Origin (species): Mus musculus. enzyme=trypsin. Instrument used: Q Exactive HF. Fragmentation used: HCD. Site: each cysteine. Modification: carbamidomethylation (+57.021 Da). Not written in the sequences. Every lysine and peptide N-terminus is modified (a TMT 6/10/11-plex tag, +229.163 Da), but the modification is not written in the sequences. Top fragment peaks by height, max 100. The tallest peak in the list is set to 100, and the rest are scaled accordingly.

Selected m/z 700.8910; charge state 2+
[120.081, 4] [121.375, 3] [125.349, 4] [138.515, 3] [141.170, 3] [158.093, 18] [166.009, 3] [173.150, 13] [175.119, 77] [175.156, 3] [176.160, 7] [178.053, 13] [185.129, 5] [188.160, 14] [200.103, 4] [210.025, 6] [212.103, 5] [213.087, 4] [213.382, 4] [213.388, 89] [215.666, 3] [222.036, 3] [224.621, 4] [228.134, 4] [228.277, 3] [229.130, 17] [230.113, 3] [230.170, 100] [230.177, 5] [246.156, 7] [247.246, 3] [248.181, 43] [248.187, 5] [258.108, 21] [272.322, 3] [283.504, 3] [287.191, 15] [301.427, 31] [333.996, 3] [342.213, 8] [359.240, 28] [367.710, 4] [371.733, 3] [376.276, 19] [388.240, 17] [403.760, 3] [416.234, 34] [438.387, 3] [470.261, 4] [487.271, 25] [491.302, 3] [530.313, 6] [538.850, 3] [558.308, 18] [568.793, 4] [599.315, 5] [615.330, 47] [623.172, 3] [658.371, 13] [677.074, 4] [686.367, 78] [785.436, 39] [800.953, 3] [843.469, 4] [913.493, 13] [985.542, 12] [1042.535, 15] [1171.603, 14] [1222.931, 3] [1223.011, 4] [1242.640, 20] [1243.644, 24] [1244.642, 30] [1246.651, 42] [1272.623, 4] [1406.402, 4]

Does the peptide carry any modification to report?
None.

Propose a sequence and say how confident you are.
  GEAAGAVQELAR (very strong, 99%)

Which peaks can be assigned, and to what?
[(158.093, "y1-NH3"), (175.119, "y1"), (185.129, "LA internal"), (200.103, "AAG internal"), (228.134, "VQ internal"), (229.130, "y2-NH3"), (230.113, "QE-CO internal"), (230.170, "tag ion"), (246.156, "y2"), (258.108, "QE internal"), (287.191, "b1"), (342.213, "y3-NH3"), (359.240, "y3"), (388.240, "a2"), (416.234, "b2"), (470.261, "VQEL internal"), (487.271, "b3"), (530.313, "a4"), (558.308, "b4"), (599.315, "y5-NH3"), (615.330, "b5"), (658.371, "a6"), (686.367, "b6"), (785.436, "b7"), (843.469, "y8"), (913.493, "b8"), (985.542, "y10"), (1042.535, "b9")]

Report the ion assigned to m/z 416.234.
The peak at m/z 416.234 is b2: the first 2 residues (GE), charge 1+.

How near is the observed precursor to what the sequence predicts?
Expected m/z 700.8884; deviation +3.7 ppm.

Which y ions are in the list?
y1, y2, y3, y8 and y10.